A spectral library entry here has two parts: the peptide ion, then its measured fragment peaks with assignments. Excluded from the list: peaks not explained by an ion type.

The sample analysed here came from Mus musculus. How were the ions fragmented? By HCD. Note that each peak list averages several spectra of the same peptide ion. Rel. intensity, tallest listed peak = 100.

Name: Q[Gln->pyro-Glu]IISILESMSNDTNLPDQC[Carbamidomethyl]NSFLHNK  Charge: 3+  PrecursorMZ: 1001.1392
```text
m/z 227.175, int 23, id internal II
m/z 228.134, int 8, id internal NL
m/z 243.133, int 7, id internal LE
m/z 261.155, int 19, id y_2
m/z 310.211, int 8, id a_3
m/z 314.203, int 6, id internal IIS
m/z 338.206, int 31, id b_3
m/z 398.215, int 16, id y_3
m/z 407.229, int 90, id b_4-H2O
m/z 425.238, int 48, id b_4
m/z 511.297, int 6, id y_4
m/z 520.313, int 75, id b_5-H2O
m/z 538.319, int 20, id b_5
m/z 651.408, int 14, id b_6
m/z 680.305, int 22, id y_11++
m/z 1111.481, int 25, id y_19++
m/z 1147.537, int 14, id y_9
m/z 1166.997, int 8, id y_20-H2O++
m/z 1175.995, int 20, id y_20++
m/z 1224.046, int 14, id y_21-NH3++
m/z 1232.543, int 15, id y_21++
m/z 1233.055, int 35, id y_21++ iso1
m/z 1233.536, int 32, id y_21++ iso2
m/z 1359.614, int 100, id y_11
m/z 1472.690, int 15, id y_12
m/z 1687.779, int 14, id y_14
```
Estimated probability: 99%

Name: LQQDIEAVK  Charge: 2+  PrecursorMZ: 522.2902
```text
m/z 84.081, int 5, id K-NH3 immonium
m/z 86.097, int 100, id L/I immonium
m/z 129.102, int 6, id y_1-H2O
m/z 130.086, int 7, id y_1-NH3
m/z 143.118, int 27, id internal AV-CO
m/z 147.113, int 14, id y_1
m/z 171.113, int 7, id internal AV
m/z 201.086, int 2, id internal EA
m/z 215.137, int 1, id internal IE-CO
m/z 228.169, int 1, id y_2-H2O
m/z 243.136, int 2, id internal IE
m/z 246.181, int 4, id y_2
m/z 314.172, int 2, id internal IEA
m/z 317.218, int 8, id y_3
m/z 446.260, int 6, id y_4
m/z 467.222, int 1, id b_4-H2O
m/z 559.344, int 4, id y_5
```
Estimated probability: 99%

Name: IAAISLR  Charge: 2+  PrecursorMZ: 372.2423
```text
m/z 86.096, int 100, id L/I immonium
m/z 157.132, int 20, id a_2
m/z 158.091, int 4, id y_1-NH3
m/z 173.127, int 5, id internal IS-CO
m/z 175.118, int 10, id y_1
m/z 185.127, int 15, id b_2
m/z 201.121, int 4, id internal IS
m/z 256.162, int 1, id b_3
m/z 271.173, int 1, id y_2-NH3
m/z 358.207, int 4, id y_3-NH3
m/z 375.233, int 6, id y_3
m/z 488.315, int 4, id y_4
m/z 559.352, int 22, id y_5
m/z 630.389, int 17, id y_6
```
Estimated probability: 99%